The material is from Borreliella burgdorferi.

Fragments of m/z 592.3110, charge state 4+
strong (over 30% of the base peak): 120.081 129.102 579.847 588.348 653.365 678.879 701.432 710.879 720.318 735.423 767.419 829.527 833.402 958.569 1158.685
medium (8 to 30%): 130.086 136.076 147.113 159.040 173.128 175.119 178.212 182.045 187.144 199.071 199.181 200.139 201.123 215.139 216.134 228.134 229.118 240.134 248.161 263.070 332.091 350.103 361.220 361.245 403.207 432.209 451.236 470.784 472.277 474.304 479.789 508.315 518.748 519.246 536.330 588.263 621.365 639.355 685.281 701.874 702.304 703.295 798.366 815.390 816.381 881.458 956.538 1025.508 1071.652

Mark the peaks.
175.119 -> y1+; 361.220 -> y3+; 474.304 -> y4+; 588.348 -> y5+; 701.432 -> y6+; 829.527 -> y7+; 958.569 -> y8+; 479.789 -> y8++; 1071.652 -> y9+; 536.330 -> y9++; 1158.685 -> y10+; 579.847 -> y10++; 653.365 -> y11++; 710.879 -> y12++; 767.419 -> y13++; 216.134 -> b2+; 432.209 -> b4+; 519.246 -> b5+; 720.318 -> b7+; 833.402 -> b8+; 470.784 -> y8-H2O++; 621.365 -> y11-CH4SO++; 678.879 -> y12-CH4SO++; 701.874 -> y12-H2O++; 735.423 -> y13-CH4SO++; 588.263 -> b6-H2O+; 702.304 -> b7-H2O+; 703.295 -> b7-NH3+; 815.390 -> b8-H2O+; 816.381 -> b8-NH3+; 173.128 -> int(SI-CO); 200.139 -> int(NL-CO); 201.123 -> int(SI); 228.134 -> int(NL); 229.118 -> int(LD); 263.070 -> int(DM[Oxidation]); 332.091 -> int(DM[Oxidation]S-H2O); 350.103 -> int(DM[Oxidation]S)

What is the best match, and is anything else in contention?
SKSESSNLLDM[Oxidation]SIEKLNLSVR, very strong

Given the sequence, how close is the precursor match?
The calculated m/z is 592.3112, so the error is -0.4 ppm.

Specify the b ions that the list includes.
b2, b4, b5, b7 and b8.

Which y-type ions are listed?
y1, y3, y4, y5, y6, y7, y8, y9, y10, y11, y12 and y13.

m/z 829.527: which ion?
For m/z 829.527, the assignment is y7+: the last 7 residues (KLNLSVR), charge 1+.